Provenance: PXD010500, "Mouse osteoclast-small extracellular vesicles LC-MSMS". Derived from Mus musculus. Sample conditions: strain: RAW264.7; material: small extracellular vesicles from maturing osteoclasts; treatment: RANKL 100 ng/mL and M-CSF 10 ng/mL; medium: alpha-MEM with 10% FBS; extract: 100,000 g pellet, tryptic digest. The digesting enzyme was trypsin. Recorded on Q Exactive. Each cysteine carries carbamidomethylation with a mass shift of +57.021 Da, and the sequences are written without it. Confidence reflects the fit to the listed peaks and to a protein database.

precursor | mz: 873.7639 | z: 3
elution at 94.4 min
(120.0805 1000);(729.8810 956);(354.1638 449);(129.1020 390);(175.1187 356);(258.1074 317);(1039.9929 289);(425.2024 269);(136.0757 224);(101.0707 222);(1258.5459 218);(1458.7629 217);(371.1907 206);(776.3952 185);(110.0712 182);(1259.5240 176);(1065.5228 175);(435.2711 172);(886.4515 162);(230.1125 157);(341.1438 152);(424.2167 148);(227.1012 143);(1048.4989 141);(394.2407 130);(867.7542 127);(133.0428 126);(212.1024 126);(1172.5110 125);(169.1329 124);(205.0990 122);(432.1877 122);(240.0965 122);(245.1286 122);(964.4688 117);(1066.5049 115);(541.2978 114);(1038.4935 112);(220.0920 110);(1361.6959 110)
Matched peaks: 101.0707 [a1], 120.0805 [F immonium], 133.0428 [C(cam) immonium], 175.1187 [y1], 227.1012 [int. PE], 230.1125 [a2], 240.0965 [b2-H2O], 258.1074 [b2], 354.1638 [b3-NH3], 371.1907 [b3], 424.2167 [b4-H2O], 425.2024 [b4-NH3], 435.2711 [y3], 541.2978 [b5], 729.8810 [y13++], 776.3952 [y6], 867.7542 [p-H2O+++], 886.4515 [y16++], 964.4688 [y8], 1039.9929 [y18++], 1048.4989 [y9-NH3], 1065.5228 [y9], 1361.6959 [y12], 1458.7629 [y13]
Interpretation: QELAVFCSPEPPAKTSTPEDFIR
Reliability: 99%
PTMs: only the fixed ones; Calculated monoisotopic mass: 2618.2687 Da; Precursor mass error: +0.5 ppm; Intensity explained: 71%; Bonds covered: 11 of 22; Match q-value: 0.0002; Neutral mass: 2618.270 Da